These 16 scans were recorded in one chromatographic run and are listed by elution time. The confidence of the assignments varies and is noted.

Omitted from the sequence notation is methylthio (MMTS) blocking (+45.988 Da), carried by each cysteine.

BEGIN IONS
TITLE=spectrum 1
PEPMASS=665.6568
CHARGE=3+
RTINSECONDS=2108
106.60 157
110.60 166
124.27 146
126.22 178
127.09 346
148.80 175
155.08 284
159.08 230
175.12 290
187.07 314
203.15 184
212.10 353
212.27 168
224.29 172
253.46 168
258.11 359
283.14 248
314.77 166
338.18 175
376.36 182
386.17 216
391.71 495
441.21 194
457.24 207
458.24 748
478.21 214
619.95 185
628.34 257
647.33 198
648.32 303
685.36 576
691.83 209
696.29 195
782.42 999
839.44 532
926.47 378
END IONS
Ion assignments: 127.09 = int GP-28 | 155.08 = int GP | 159.08 = a2 | 175.12 = y1 | 187.07 = b2 | 212.10 = int GPG | 258.11 = b3 | 386.17 = b5 | 391.71 = y8^2 | 441.21 = y4-17 | 458.24 = y4 | 628.34 = y6 | 685.36 = y7 | 691.83 = y16^2 | 782.42 = y8 | 839.44 = y9 | 926.47 = y10
Peptide candidates:
1) GEAGAVGAP(ox)GSAGASGPGGLPGER (35%)
2) something unlisted (65%)

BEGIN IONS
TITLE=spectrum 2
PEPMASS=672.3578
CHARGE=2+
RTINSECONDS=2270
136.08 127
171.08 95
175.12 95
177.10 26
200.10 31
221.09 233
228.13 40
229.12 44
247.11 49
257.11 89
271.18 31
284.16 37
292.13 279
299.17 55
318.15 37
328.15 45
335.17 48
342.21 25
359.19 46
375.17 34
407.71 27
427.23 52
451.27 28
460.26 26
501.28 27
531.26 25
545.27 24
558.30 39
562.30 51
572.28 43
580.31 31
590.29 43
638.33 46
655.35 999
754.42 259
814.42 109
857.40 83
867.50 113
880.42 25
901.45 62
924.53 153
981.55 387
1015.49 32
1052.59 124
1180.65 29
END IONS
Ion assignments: 136.08 = imm(Y) | 171.08 = int GP(ox) | 175.12 = y1 | 200.10 = int GAA | 221.09 = b2 | 228.13 = int GGL | 292.13 = b3 | 299.17 = int AGGL | 427.23 = y4-17 | 501.28 = y5 | 558.30 = y6 | 562.30 = a7 | 572.28 = b7-18 | 590.29 = b7 | 638.33 = y7-17 | 655.35 = y7 | 754.42 = y8 | 867.50 = y9 | 924.53 = y10 | 981.55 = y11 | 1052.59 = y12 | 1180.65 = y14
Peptide candidates:
1) YGAAGGLVPGGP(ox)GVR (70%)
2) something unlisted (30%)

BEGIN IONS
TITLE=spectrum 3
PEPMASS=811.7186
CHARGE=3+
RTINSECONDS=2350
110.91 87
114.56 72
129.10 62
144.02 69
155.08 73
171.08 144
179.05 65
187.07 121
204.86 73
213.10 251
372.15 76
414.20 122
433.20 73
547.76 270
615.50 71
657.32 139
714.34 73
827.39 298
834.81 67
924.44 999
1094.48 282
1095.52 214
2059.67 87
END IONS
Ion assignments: 129.10 = y1-18 | 155.08 = int GP | 171.08 = int P(ox)G | 187.07 = b2 | 372.15 = b4 | 414.20 = y9^2 | 547.76 = y12^2 | 657.32 = y7 | 714.34 = y8 | 827.39 = y9 | 924.44 = y10
Peptide candidates:
1) GEQGPP(ox)GPTGFQGLP(ox)GPP(ox)GPP(ox)GEGGK (30%)
2) something unlisted (70%)

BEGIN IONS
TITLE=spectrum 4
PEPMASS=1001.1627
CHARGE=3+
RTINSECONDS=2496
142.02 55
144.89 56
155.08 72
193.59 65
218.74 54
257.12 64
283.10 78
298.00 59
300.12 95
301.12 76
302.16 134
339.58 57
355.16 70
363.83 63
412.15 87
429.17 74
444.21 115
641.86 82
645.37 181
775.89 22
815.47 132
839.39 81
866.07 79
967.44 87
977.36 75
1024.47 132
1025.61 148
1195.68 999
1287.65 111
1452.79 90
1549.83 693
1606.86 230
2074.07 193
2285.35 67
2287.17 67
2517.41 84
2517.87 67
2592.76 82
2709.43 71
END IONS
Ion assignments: 155.08 = int GP | 257.12 = int AGQ | 283.10 = b4-18 | 300.12 = int P(ox)GE | 301.12 = b4 | 355.16 = int P(ox)P(ox)GA | 412.15 = b5-17 | 429.17 = b5 | 641.86 = y14^2 | 645.37 = y7 | 815.47 = y9 | 1025.61 = y11 | 1195.68 = y13 | 1452.79 = y16 | 1549.83 = y17 | 1606.86 = y18
Peptide candidates:
1) GDAGQP(ox)GEKGP(ox)P(ox)GAQGPP(ox)GSP(ox)GPLGIAGLTGAR (30%)
2) something unlisted (70%)

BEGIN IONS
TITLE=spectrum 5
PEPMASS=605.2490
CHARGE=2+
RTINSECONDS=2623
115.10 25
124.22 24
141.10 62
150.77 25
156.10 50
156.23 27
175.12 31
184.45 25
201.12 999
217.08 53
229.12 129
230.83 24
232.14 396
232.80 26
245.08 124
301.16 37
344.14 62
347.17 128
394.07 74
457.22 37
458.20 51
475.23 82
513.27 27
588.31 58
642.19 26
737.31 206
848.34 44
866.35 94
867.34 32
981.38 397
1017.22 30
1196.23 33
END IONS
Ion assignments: 175.12 = y1 | 201.12 = a2 | 217.08 = int DE-28 | 229.12 = b2 | 232.14 = y2 | 245.08 = int DE | 344.14 = b3 | 347.17 = y3 | 394.07 = int DEC | 457.22 = y4-18 | 458.20 = y4-17 | 475.23 = y4 | 588.31 = y5 | 737.31 = y6 | 848.34 = y7-18 | 866.35 = y7 | 981.38 = y8
Peptide candidates:
1) DIDECLQN(deam)GR (99%)
Mods: deamidation on N8; Calculated mass: 1208.4802 Da; Precursor error: +2.7 ppm

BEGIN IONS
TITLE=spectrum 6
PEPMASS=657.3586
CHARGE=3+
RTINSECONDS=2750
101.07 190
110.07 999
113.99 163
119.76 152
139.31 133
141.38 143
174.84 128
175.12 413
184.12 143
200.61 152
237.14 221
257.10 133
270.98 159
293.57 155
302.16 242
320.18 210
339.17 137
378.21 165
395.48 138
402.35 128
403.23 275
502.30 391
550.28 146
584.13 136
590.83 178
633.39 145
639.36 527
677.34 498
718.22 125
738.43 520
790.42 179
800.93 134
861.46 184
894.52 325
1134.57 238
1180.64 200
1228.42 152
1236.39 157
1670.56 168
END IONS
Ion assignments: 101.07 = imm(Q) | 110.07 = imm(H) | 175.12 = y1 | 237.14 = int VH | 320.18 = y5^2 | 339.17 = b6^2 | 378.21 = b3 | 403.23 = y3 | 502.30 = y4 | 590.83 = y11^2 | 639.36 = y5 | 677.34 = b6 | 738.43 = y6 | 790.42 = b7 | 861.46 = b8 | 894.52 = y8 | 1180.64 = y11
Peptide candidates:
1) (fo)-VIHGNQIATNGVVHVIDR (85%)
2) something unlisted (15%)
Mods: formylation on the N-terminus; Calculated mass: 1969.0494 Da; Precursor error: +2.3 ppm

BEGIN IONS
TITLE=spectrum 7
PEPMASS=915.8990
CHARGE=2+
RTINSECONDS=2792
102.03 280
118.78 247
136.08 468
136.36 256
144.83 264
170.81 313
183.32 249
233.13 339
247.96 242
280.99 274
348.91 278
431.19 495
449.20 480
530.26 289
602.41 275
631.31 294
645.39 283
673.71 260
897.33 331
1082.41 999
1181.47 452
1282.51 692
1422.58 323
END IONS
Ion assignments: 136.08 = imm(Y) | 431.19 = b4-18 | 449.20 = b4 | 530.26 = b5-18 | 631.31 = b6-18 | 897.33 = y8 | 1082.41 = y10 | 1181.47 = y11 | 1282.51 = y12
Peptide candidates:
1) SPYTVTVGQACNPAACR at M+1 (90%)
Mods: only the fixed ones; Calculated mass: 1828.7729 Da

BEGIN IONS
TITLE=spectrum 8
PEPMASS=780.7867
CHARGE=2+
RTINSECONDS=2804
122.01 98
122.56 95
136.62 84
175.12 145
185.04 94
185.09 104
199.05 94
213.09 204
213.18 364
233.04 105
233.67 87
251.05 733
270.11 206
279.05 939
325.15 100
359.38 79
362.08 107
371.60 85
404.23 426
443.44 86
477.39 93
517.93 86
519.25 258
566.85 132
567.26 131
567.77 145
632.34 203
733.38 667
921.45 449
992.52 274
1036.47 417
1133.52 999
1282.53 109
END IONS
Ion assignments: 122.01 = a1 | 175.12 = y1 | 185.09 = int PN(deam)-28 | 213.09 = int PN(deam) | 251.05 = a2 | 270.11 = int PN(deam)G | 279.05 = b2 | 362.08 = int CPN(deam) | 404.23 = y4 | 519.25 = y5 | 567.26 = y11^2 | 567.77 = y11^2 M+1 | 632.34 = y6 | 733.38 = y7 | 921.45 = y9 | 1036.47 = y10 | 1133.52 = y11 | 1282.53 = y12
Peptide candidates:
1) CECPN(deam)GMTLDATGR (99%)
Mods: deamidation on N5; Calculated mass: 1559.5547 Da; Precursor error: +2.7 ppm

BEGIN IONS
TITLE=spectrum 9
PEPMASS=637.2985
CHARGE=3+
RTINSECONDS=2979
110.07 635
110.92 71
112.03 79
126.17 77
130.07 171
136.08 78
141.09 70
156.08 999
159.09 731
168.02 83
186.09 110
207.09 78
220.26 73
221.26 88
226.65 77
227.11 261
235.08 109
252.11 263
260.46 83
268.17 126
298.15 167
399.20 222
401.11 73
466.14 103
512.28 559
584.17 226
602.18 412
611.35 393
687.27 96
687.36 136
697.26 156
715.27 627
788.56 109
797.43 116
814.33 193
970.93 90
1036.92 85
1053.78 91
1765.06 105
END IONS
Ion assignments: 110.07 = imm(H) | 156.08 = y1 | 159.09 = imm(W) | 186.09 = int AN | 227.11 = y2 | 235.08 = b2-17 | 252.11 = b2 | 298.15 = y3 | 399.20 = y4 | 401.11 = b3 | 512.28 = y5 | 584.17 = b6-18 | 602.18 = b6 | 611.35 = y6 | 687.27 = a7 | 697.26 = b7-18 | 715.27 = b7 | 797.43 = y7 | 814.33 = b8
Peptide candidates:
1) HNCGGSLVANNWVLTAAH (99%)
Mods: only the fixed ones; Calculated mass: 1908.8723 Da; Precursor error: +0.7 ppm

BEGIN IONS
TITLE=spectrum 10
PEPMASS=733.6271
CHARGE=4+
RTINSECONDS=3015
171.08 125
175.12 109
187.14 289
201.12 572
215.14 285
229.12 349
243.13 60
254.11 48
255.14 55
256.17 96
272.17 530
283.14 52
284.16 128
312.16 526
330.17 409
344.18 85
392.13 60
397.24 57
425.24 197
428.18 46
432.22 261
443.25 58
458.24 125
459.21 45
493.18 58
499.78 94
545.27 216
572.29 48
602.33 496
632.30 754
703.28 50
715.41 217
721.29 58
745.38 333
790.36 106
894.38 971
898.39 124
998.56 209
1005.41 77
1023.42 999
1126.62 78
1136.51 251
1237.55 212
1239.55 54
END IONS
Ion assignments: 175.12 = y1 | 428.18 = b5 | 432.22 = y4 | 499.78 = y10^2 | 602.33 = y6 | 715.41 = y7 | 898.39 = b11 | 998.56 = y10 | 1126.62 = y12
Peptide candidates:
1) GPSGEP(ox)GTAGAP(ox)GTAGPQGLLGAP(ox)GILGLP(ox)GSR (35%)
2) something unlisted (65%)

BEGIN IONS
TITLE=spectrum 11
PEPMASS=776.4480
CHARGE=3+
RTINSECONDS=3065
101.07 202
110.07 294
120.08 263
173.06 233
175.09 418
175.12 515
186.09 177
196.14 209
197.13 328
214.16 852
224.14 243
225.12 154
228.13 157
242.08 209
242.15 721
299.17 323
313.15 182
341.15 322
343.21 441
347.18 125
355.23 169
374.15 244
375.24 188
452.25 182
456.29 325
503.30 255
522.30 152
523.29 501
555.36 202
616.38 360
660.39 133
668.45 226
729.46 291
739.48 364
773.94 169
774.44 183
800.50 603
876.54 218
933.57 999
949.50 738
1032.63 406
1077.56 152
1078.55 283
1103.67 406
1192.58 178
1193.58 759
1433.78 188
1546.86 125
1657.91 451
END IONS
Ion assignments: 101.07 = a1 | 110.07 = imm(H) | 175.12 = y1 | 186.09 = int NA | 214.16 = a2 | 224.14 = b2-18 | 225.12 = b2-17 | 228.13 = int IN | 242.15 = b2 | 299.17 = int INA | 343.21 = y3 | 355.23 = b3 | 452.25 = b4-17 | 456.29 = y4 | 522.30 = b5-18 | 523.29 = b5-17 | 555.36 = y5 | 668.45 = y6 | 739.48 = y7 | 773.94 = y15^2 | 774.44 = y15^2 M+1 | 876.54 = y8 | 933.57 = y9 | 1032.63 = y10 | 1103.67 = y11 | 1433.78 = y14 | 1657.91 = y16-17
Peptide candidates:
1) QLINALQINN(deam)TAVGHALVLPAR (55%)
2) QLINALQIN(deam)NTAVGHALVLPAR (40%)
Localization is not certain.

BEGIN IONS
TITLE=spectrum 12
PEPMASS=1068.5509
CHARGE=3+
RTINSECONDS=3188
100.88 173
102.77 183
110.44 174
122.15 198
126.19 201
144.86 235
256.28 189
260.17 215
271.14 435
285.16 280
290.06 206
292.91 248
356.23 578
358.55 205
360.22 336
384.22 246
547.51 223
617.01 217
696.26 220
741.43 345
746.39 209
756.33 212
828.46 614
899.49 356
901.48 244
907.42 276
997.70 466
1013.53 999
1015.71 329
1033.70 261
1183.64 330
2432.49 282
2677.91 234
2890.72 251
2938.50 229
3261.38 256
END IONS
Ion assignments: 271.14 = b4 | 285.16 = int GVGA | 356.23 = a5 | 360.22 = y4 | 384.22 = b5 | 741.43 = y9 | 828.46 = y10 | 899.49 = y11 | 901.48 = b10 | 1013.53 = y13 | 1183.64 = y15
Peptide candidates:
1) GGVGIPTYGVGAGGFPGYGVGAGAGLGGASPAAAAAAAK at M+1 (60%)
2) something unlisted (40%)

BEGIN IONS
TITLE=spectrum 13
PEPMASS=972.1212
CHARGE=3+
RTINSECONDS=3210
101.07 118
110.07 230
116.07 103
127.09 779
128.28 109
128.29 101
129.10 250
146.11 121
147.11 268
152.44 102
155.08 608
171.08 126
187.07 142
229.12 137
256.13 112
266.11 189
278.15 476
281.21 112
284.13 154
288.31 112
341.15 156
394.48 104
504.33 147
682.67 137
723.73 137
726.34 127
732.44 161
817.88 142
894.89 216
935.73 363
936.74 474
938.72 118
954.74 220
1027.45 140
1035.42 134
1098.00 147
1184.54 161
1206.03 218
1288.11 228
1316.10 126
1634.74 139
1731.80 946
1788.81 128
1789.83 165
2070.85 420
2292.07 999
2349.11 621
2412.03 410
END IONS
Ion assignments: 101.07 = imm(Q) | 110.07 = imm(H) | 127.09 = a2 | 129.10 = y1-18 | 147.11 = y1 | 155.08 = b2 | 171.08 = int P(ox)G | 187.07 = int EG | 229.12 = int LD | 256.13 = a3 | 266.11 = b3-18 | 278.15 = y2 | 284.13 = b3 | 341.15 = b4 | 504.33 = y4 | 732.44 = y6 | 817.88 = y14^2 | 1027.45 = b11 | 1035.42 = b21^2 | 1098.00 = y20^2 | 1206.03 = b24^2 | 1316.10 = y25^2 | 1634.74 = y14 | 1731.80 = y15 | 1788.81 = y16 | 2292.07 = y21 | 2349.11 = y22
Peptide candidates:
1) GPEGPQGPP(ox)GHVGPP(ox)GPDECEILDIIMK (65%)
2) something unlisted (35%)

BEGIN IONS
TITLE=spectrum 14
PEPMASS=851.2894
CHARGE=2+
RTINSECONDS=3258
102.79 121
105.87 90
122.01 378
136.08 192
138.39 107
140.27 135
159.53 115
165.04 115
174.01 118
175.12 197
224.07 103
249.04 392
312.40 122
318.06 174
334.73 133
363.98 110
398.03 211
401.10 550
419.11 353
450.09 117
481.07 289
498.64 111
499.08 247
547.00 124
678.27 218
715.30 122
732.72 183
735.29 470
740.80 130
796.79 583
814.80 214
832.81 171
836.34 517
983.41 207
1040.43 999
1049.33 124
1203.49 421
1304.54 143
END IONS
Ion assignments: 136.08 = imm(Y) | 175.12 = y1 | 249.04 = b2 | 398.03 = b3 | 481.07 = b4-18 | 499.08 = b4 | 678.27 = y5 | 735.29 = y6 | 836.34 = y7 | 983.41 = y8 | 1040.43 = y9 | 1203.49 = y10 | 1304.54 = y11
Peptide candidates:
1) (fo)-CACTYGFTGPQCER (85%)
2) something unlisted (15%)
Mods: formylation on the N-terminus; Calculated mass: 1700.5584 Da; Precursor error: +3.4 ppm

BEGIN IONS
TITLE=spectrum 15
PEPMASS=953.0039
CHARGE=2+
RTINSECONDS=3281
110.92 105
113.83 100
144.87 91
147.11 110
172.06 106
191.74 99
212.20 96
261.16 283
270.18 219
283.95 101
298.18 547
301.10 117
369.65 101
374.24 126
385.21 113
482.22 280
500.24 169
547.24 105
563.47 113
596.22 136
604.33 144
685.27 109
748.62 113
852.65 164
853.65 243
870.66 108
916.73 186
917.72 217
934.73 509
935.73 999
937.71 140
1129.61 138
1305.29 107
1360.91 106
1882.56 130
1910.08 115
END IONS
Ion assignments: 147.11 = y1 | 261.16 = y3 | 270.18 = a3 | 298.18 = b3 | 374.24 = y4 | 385.21 = b4 | 482.22 = b5-18 | 500.24 = b5 | 604.33 = y6 | 1129.61 = y11
Peptide candidates:
1) (fo)-VGLSDLYNGQILETIGGK (40%)
2) something unlisted (60%)

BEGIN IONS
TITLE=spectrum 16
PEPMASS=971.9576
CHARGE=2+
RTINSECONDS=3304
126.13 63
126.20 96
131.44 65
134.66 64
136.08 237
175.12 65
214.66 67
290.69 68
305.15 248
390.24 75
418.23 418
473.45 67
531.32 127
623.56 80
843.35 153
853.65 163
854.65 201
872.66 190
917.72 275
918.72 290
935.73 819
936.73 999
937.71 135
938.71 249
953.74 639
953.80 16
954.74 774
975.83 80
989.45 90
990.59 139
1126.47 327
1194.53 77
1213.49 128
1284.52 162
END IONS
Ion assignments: 136.08 = imm(Y) | 175.12 = y1 | 305.15 = b2 | 390.24 = a3 | 418.23 = b3 | 531.32 = b4 | 843.35 = y7 | 1126.47 = y10 | 1213.49 = y11 | 1284.52 = y12
Peptide candidates:
1) (fo)-LYILQASPADAGEYVCR (85%)
2) something unlisted (15%)
Mods: formylation on the N-terminus; Calculated mass: 1941.8965 Da; Precursor error: +2.1 ppm

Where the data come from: This sample is of Mus musculus origin. Recorded for this sample: strain: C57BL/6; material: pancreas; health: normal; extract: extracellular matrix proteins. For digestion, trypsin was used. The spectra were recorded on Q Exactive HF-X.